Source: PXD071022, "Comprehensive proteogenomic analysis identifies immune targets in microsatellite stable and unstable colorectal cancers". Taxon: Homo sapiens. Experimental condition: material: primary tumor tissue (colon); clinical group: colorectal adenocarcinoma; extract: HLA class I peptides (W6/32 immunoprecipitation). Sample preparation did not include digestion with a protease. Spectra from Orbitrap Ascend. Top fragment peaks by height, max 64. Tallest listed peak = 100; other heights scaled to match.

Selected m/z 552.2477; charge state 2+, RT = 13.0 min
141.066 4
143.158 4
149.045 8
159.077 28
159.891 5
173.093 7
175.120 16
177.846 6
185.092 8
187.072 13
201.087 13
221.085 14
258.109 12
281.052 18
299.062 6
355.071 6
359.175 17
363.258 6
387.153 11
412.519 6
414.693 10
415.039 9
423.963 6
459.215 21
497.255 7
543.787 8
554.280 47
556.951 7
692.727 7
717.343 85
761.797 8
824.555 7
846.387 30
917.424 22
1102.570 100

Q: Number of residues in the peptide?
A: 10 residues long.

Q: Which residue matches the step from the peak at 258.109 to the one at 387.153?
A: The step is 129.044; glutamate (E) has residue mass 129.043 and matches it.

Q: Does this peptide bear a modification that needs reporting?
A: No.

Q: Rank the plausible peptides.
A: DAAEYGGHQR, probability 99%

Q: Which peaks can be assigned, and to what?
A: {"717.34": "y6", "554.28": "y5", "846.39": "y7", "159.08": "a2", "917.42": "y8", "459.22": "y8^2", "359.18": "y6^2", "175.12": "y1", "187.07": "b2", "201.09": "AE internal", "258.11": "b3", "387.15": "b4", "414.69": "y7-H2O^2", "497.26": "y4", "173.09": "AE-CO internal"}